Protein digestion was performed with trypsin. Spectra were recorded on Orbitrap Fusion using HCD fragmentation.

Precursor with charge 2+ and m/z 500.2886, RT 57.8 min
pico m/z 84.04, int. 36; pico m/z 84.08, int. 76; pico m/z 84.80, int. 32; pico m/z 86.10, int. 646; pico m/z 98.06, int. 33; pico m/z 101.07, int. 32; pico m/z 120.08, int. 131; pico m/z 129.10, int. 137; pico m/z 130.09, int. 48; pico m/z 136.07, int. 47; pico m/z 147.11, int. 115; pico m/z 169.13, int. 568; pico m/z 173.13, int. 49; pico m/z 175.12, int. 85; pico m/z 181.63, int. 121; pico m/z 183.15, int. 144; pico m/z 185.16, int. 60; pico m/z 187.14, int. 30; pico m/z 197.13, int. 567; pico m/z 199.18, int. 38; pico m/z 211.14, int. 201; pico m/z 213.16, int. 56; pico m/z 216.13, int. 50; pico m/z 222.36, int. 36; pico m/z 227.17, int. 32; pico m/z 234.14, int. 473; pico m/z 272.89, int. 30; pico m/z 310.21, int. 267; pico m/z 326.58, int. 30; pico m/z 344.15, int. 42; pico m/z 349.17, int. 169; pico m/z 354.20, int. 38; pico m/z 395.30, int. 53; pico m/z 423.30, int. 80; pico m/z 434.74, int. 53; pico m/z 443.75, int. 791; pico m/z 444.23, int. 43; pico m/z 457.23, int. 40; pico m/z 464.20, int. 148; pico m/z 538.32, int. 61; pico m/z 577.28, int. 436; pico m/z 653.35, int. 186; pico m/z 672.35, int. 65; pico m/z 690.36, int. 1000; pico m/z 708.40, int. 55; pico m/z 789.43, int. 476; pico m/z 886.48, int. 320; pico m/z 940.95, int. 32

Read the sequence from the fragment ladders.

Neutral mass 998.563 Da (precursor m/z 500.2886, 2+).

From a start of water plus a proton (19.018), the y ions read from the C-terminal end:
y1 147.11: +128.09 = K
y2 234.14: +87.03 = S
y3 349.17: +115.03 = D
y4 464.20: +115.03 = D
y5 577.28: +113.08 = L/I
y6 690.36: +113.08 = L/I
y7 789.43: +99.07 = V
y8 886.48: +97.05 = P
Step from the last y ion to MH+: 113.09 = L/I

b ions: N-terminus first, starting mass one proton (1.007):
b2 211.14: +210.13 = a gap that fits L/I + P (order open)
b3 310.21: +99.07 = V
b4 423.30: +113.09 = L/I

The match is the peptide IPVILDDSK. Its calculated mass is 998.565 Da. Caveat: nothing in these steps tells L from I.

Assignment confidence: 0.99
Fragment assignments:
y1: 147.11
y2: 234.14
y3: 349.17
y4: 464.20
y5: 577.28
y6: 690.36
y7: 789.43
y8: 886.48
y8²⁺: 443.75
b2: 211.14
b3: 310.21
b4: 423.30
y1-H2O: 129.10
y1-NH3: 130.09
y2-H2O: 216.13
y6-H2O: 672.35
y8-H2O²⁺: 434.74
a2: 183.15
a4: 395.30
PV-CO internal: 169.13
VI-CO internal: 185.16
PV internal: 197.13
IL-CO internal: 199.18
VI internal: 213.16
IL internal: 227.17
LDD internal: 344.15
ILDD internal: 457.23
PVILD internal: 538.32
PVILDD internal: 653.35
imm(K-NH3): 84.08
imm(L/I): 86.10